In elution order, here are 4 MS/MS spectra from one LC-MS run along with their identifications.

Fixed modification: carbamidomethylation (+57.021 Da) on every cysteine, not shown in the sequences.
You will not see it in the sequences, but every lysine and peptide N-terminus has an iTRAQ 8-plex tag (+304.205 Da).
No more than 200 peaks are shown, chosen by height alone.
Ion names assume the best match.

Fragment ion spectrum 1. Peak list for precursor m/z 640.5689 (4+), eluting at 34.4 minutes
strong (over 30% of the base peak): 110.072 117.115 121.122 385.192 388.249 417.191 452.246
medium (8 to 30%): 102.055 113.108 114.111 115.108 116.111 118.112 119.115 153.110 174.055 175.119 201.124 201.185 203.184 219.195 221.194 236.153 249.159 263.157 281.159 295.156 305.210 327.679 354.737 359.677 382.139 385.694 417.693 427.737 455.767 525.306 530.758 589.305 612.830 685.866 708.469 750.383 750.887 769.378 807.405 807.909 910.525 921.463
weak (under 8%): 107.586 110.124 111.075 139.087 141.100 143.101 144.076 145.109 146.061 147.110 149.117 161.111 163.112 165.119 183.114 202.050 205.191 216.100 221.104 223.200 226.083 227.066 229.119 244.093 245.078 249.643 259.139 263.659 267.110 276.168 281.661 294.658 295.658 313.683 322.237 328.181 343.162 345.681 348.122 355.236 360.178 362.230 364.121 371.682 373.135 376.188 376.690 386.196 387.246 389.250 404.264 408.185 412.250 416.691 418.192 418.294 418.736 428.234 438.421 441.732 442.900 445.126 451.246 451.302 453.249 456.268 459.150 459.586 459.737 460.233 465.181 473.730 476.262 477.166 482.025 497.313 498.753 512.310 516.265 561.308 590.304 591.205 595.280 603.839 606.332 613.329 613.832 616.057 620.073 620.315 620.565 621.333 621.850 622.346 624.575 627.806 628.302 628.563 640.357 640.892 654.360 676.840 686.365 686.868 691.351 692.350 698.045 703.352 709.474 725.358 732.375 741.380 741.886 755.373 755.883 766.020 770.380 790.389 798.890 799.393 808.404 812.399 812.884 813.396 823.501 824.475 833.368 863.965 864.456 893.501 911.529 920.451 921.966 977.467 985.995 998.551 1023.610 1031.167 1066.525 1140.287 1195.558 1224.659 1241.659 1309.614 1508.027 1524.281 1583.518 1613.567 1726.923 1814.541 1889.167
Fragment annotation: 102.055 imm E, 110.072 imm H, 111.075 imm H 13C, 113.108 reporter, 114.111 reporter, 115.108 reporter, 116.111 reporter, 117.115 reporter, 118.112 reporter, 119.115 reporter, 121.122 reporter, 175.119 y(1)+, 183.114 internal IS-H2O, 201.124 internal IS, 216.100 internal NE-CO, 226.083 internal NE-H2O, 227.066 internal ED-H2O, 229.119 internal DI, 244.093 internal NE, 245.078 internal ED, 259.139 y(2)-NH3+, 267.110 internal HE, 276.168 y(2)+, 295.156 b(2)++, 295.658 b(2)++ 13C, 305.210 whole tag, 343.162 internal DIN, 348.122 internal EW(+31.99), 354.737 y(3)++, 355.236 y(3)++ 13C, 359.677 b(3)++, 360.178 b(3)++ 13C, 364.121 internal HED-H2O, 373.135 internal NEE, 382.139 internal HED, 408.185 b(4)-H2O++, 412.250 y(4)++, 417.191 b(4)++, 417.693 b(4)++ 13C, 418.192 b(4)++ 13C2, 452.246 b(1)+, 453.249 b(1)+ 13C, 455.767 y(5)++, 456.268 y(5)++ 13C, 459.150 internal EEW(+31.99)-H2O, 473.730 b(5)++, 477.166 internal EEW(+31.99), 512.310 y(6)++, 525.306 b(2)-CH4SO+, 530.758 b(6)++, 561.308 a(2)+, 589.305 b(2)+, 590.304 b(2)+ 13C, 591.205 internal NEEW(+31.99), 595.280 b(7)++, 612.830 y(7)-NH3++, 613.329 y(7)-NH3++ 13C, 613.832 y(7)-NH3++ 13C2, 621.333 y(7)++, 624.575 p-CH4SO++++, 654.360 b(3)-CH4SO+, 685.866 y(8)++, 686.365 y(8)++ 13C, 686.868 y(8)++ 13C2, 703.352 y(14)+++, 708.469 y(3)+, 709.474 y(3)+ 13C, 741.380 y(9)-H2O++, 741.886 y(9)-H2O++ 13C, 750.383 y(9)++, 750.887 y(9)++ 13C, 769.378 b(4)-CH4SO+, 770.380 b(4)-CH4SO+ 13C, 798.890 y(10)-NH3++, 799.393 y(10)-NH3++ 13C, 807.405 y(10)++, 807.909 y(10)++ 13C, 808.404 y(10)++ 13C2, 823.501 y(4)+, 833.368 b(4)+, 863.965 y(11)++, 864.456 y(11)++ 13C, 893.501 y(5)-NH3+, 910.525 y(5)+, 911.529 y(5)+ 13C, 921.463 y(12)++, 921.966 y(12)++ 13C, 977.467 y(13)-NH3++, 985.995 y(13)++, 1023.610 y(6)+, 1224.659 y(7)-NH3+, 1241.659 y(7)+, 1726.923 y(11)+
Best hit: M(+15.99)HEDINEEW(+31.99)ISDKTR
Conf.: strong, 90%
Lower-ranked matches: none
Elemental formula: C94[13C]14H171N29[15N]2O38S; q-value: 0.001; Precursor neutral mass: 2558.246 Da

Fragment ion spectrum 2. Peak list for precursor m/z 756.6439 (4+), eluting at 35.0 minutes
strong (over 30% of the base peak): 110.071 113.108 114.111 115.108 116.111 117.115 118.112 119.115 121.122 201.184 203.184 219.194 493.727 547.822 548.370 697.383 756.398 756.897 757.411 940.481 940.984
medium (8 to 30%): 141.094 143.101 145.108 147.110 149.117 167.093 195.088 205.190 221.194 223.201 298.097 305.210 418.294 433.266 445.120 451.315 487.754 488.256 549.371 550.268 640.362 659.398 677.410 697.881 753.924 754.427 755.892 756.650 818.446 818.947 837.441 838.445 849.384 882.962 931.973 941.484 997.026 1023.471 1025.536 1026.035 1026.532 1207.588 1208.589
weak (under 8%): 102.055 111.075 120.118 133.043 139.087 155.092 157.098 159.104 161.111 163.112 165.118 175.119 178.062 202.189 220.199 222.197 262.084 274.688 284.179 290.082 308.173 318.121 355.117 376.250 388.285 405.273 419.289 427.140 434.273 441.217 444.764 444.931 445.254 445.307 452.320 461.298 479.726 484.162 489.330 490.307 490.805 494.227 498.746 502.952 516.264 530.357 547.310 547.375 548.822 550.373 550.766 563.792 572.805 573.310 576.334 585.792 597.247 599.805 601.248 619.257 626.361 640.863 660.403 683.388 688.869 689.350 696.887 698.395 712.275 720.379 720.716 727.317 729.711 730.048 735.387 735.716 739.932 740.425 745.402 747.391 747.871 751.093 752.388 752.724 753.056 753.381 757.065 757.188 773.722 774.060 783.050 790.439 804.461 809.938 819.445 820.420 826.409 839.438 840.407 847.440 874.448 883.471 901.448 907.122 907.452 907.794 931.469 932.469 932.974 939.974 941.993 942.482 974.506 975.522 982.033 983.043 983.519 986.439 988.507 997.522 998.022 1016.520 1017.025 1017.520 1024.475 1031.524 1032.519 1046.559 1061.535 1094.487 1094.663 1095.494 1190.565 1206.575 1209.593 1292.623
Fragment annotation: 102.055 imm E, 110.071 imm H, 111.075 imm H 13C, 113.108 reporter, 114.111 reporter, 115.108 reporter, 116.111 reporter, 117.115 reporter, 118.112 reporter, 119.115 reporter, 120.118 reporter, 121.122 reporter, 133.043 imm C(cam), 167.093 internal GH-CO, 195.088 internal GH, 262.084 internal CE-CO, 274.688 y(2)++, 290.082 internal CE, 298.097 internal HC, 305.210 whole tag, 308.173 internal LGH, 355.117 internal GHC, 405.273 a(1)+, 427.140 internal HCE, 433.266 b(1)+, 434.273 b(1)+ 13C, 451.315 y(1)+, 452.320 y(1)+ 13C, 484.162 internal GHCE, 487.754 y(5)++, 488.256 y(5)++ 13C, 490.307 b(3)++, 490.805 b(3)++ 13C, 516.264 y(6)++, 530.357 y(2)-H2O+, 547.822 b(4)++, 548.370 y(2)+, 549.371 y(2)+ 13C, 550.373 y(2)+ 13C2, 572.805 y(7)++, 573.310 y(7)++ 13C, 576.334 b(5)++, 640.362 b(6)++, 640.863 b(6)++ 13C, 659.398 y(3)-H2O+, 660.403 y(3)-H2O+ 13C, 677.410 y(3)+, 688.869 b(7)-NH3++, 697.383 b(7)++, 697.881 b(7)++ 13C, 698.395 b(7)++ 13C2, 729.711 b(14)+++, 730.048 b(14)+++ 13C, 745.402 b(8)-NH3++, 752.388 p-NH3++++, 753.924 b(8)++, 754.427 b(8)++ 13C, 756.650 p++++, 756.897 p++++ 13C, 783.050 b(15)+++, 809.938 b(9)-NH3++, 818.446 b(9)++, 818.947 b(9)++ 13C, 819.445 b(9)++ 13C2, 820.420 y(4)-NH3+, 837.441 y(4)+, 838.445 y(4)+ 13C, 839.438 y(4)+ 13C2, 874.448 b(10)-NH3++, 882.962 b(10)++, 883.471 b(10)++ 13C, 931.469 b(11)-H2O++, 931.973 b(11)-NH3++, 932.469 b(11)-NH3++ 13C, 932.974 b(11)-NH3++ 13C2, 940.481 b(11)++, 940.984 b(11)++ 13C, 941.484 b(11)++ 13C2, 941.993 b(11)++ 13C3, 974.506 y(5)+, 975.522 y(5)+ 13C, 988.507 b(12)-NH3++, 997.026 b(12)++, 997.522 b(12)++ 13C, 998.022 b(12)++ 13C2, 1016.520 b(13)-H2O++, 1017.025 b(13)-NH3++, 1017.520 b(13)-NH3++ 13C, 1025.536 b(13)++, 1026.035 b(13)++ 13C, 1026.532 b(13)++ 13C2, 1031.524 y(6)+, 1032.519 y(6)+ 13C
Best hit: QKNN(+0.98)GQNLEEDLGHCEPK
Conf.: very strong, 98%
Lower-ranked matches: none
Elemental formula: C106[13C]21H207N36[15N]3O43S; Precursor neutral mass: 3022.546 Da

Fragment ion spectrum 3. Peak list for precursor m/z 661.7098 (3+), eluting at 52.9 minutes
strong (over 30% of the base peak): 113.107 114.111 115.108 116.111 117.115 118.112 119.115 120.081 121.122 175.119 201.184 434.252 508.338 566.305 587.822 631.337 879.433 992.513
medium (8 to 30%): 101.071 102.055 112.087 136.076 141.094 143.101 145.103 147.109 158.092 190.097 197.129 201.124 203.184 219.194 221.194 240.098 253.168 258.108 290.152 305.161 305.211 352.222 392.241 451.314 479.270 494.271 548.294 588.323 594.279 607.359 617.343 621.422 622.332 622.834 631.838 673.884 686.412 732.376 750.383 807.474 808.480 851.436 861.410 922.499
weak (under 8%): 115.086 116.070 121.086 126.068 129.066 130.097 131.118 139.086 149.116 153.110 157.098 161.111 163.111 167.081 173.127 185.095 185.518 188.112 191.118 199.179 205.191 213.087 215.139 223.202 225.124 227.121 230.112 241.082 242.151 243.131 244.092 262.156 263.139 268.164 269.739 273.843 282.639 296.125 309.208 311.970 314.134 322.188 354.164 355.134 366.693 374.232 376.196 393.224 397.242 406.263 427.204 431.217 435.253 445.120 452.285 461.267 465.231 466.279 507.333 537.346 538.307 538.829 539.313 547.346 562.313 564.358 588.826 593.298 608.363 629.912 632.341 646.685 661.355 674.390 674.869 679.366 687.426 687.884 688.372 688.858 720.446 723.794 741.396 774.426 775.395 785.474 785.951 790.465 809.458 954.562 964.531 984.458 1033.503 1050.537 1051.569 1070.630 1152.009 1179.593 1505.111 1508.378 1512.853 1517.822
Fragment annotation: 101.071 imm Q, 102.055 imm E, 112.087 imm R-NH3, 113.107 reporter, 114.111 reporter, 115.108 reporter, 116.111 reporter, 117.115 reporter, 118.112 reporter, 119.115 reporter, 121.122 reporter, 158.092 y(1)-NH3+, 175.119 y(1)+, 305.161 y(2)-NH3+, 305.211 whole tag, 322.188 y(2)+, 352.222 b(3)++, 376.196 y(3)-NH3+, 393.224 y(3)+, 406.263 a(1)+, 434.252 b(1)+, 435.253 b(1)+ 13C, 466.279 b(5)++, 494.271 y(4)+, 547.346 b(2)+, 587.822 b(7)++, 588.323 b(7)++ 13C, 588.826 b(7)++ 13C2, 607.359 y(5)+, 608.363 y(5)+ 13C, 622.332 b(8)-H2O++, 622.834 b(8)-H2O++ 13C, 631.337 b(8)++, 631.838 b(8)++ 13C, 632.341 b(8)++ 13C2, 679.366 b(9)-NH3++, 686.412 b(3)-NH3+, 687.426 b(3)-NH3+ 13C, 687.884 b(9)++, 720.446 y(6)+, 774.426 y(13)++, 785.474 b(4)-NH3+, 785.951 b(11)-H2O++, 790.465 y(7)-NH3+, 807.474 y(7)+, 808.480 y(7)+ 13C, 922.499 y(8)+, 1050.537 y(9)+, 1179.593 y(10)+
Best hit: ELRVEQDSLLTAFR as its M+2 isotope
Conf.: very strong, 99%
Lower-ranked matches: none
Elemental formula: C80[13C]7H145N24[15N]O27; Precursor neutral mass: 1982.108 Da (M+2 peak)

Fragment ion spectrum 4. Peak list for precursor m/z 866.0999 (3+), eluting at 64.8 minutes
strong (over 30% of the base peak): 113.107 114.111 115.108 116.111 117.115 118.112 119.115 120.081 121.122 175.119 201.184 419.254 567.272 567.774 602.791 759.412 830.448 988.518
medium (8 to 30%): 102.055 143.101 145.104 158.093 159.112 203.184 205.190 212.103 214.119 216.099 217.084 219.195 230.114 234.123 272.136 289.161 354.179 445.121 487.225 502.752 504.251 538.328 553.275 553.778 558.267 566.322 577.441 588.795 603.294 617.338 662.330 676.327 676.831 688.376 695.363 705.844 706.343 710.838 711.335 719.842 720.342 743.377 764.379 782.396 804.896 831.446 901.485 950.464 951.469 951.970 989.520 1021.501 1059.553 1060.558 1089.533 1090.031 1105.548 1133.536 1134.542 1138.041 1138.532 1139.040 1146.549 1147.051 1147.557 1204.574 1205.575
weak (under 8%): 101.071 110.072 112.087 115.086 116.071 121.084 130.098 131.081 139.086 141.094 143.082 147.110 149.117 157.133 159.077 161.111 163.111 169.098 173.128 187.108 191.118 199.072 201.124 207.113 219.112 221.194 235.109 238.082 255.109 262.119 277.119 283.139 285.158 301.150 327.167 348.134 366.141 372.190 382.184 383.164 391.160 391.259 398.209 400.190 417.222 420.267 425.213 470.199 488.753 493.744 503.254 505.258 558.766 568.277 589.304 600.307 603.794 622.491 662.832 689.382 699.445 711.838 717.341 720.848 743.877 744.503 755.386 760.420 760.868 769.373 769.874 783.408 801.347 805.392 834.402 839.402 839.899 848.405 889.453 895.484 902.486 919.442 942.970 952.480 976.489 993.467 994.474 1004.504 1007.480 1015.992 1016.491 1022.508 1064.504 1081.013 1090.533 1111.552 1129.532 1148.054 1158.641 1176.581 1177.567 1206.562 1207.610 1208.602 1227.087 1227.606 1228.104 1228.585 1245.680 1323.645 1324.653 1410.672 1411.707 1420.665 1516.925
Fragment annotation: 101.071 imm Q, 102.055 imm E, 112.087 imm R-NH3, 113.107 reporter, 114.111 reporter, 115.086 internal AA-CO, 115.108 reporter, 116.111 reporter, 117.115 reporter, 118.112 reporter, 119.115 reporter, 121.122 reporter, 131.081 internal AS-CO, 143.082 internal AA, 158.093 y(1)-NH3+, 159.077 internal AS, 159.112 internal SV-CO, 169.098 internal SV-H2O, 173.128 internal SL-CO, 175.119 y(1)+, 187.108 internal SV, 191.118 internal AF-CO, 199.072 internal ES-H2O, 201.124 internal SL, 207.113 internal FS-CO, 212.103 internal ASA-H2O, 214.119 internal AAA, 216.099 internal SQ, 217.084 internal ES, 219.112 internal AF, 230.114 internal ASA, 235.109 internal FS, 272.136 y(2)-NH3+, 277.119 internal FE, 285.158 internal AAAA, 289.161 y(2)+, 301.150 internal ASAA, 391.259 a(1)+, 400.190 y(3)-NH3+, 417.222 y(3)+, 419.254 b(1)+, 487.225 y(4)-NH3+, 504.251 y(4)+, 505.258 y(4)+ 13C, 538.328 a(2)+, 566.322 b(2)+, 600.307 y(5)-NH3+, 617.338 y(5)+, 688.376 y(6)+, 689.382 y(6)+ 13C, 695.363 b(3)+, 759.412 y(7)+, 760.420 y(7)+ 13C, 764.379 b(4)-H2O+, 782.396 b(4)+, 783.408 b(4)+ 13C, 830.448 y(8)+, 831.446 y(8)+ 13C, 895.484 b(5)+, 901.485 y(9)+, 902.486 y(9)+ 13C, 942.970 y(19)-NH3++, 951.469 y(19)++, 951.970 y(19)++ 13C, 952.480 y(19)++ 13C2, 988.518 y(10)+, 989.520 y(10)+ 13C, 1007.480 y(20)-NH3++, 1015.992 y(20)++, 1016.491 y(20)++ 13C, 1059.553 y(11)+, 1060.558 y(11)+ 13C, 1081.013 y(21)-NH3++, 1089.533 y(21)++, 1090.031 y(21)++ 13C, 1090.533 y(21)++ 13C2, 1105.548 a(7)+, 1133.536 b(7)+, 1134.542 b(7)+ 13C, 1176.581 a(8)+, 1177.567 a(8)+ 13C, 1204.574 b(8)+, 1205.575 b(8)+ 13C, 1206.562 b(8)+ 13C2, 1420.665 b(10)-H2O+
Best hit: NFESLSEAFSVASAAAALSQNR, carrying a sodium ion in place of a proton (+21.982 Da) at an undetermined site
Conf.: strong, 90%
Lower-ranked matches: none
Precursor neutral mass: 2595.278 Da

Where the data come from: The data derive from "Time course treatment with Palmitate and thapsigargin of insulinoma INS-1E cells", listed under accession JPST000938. Sample source (organism): Rattus rattus. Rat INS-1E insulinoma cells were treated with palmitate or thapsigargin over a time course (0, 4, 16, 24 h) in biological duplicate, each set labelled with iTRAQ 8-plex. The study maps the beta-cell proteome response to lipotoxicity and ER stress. Experimental condition: material: INS-1E insulinoma cells; strain: INS-1E. Enzyme used for proteolysis: trypsin. Instrument: LTQ Orbitrap Velos; fragmentation: HCD.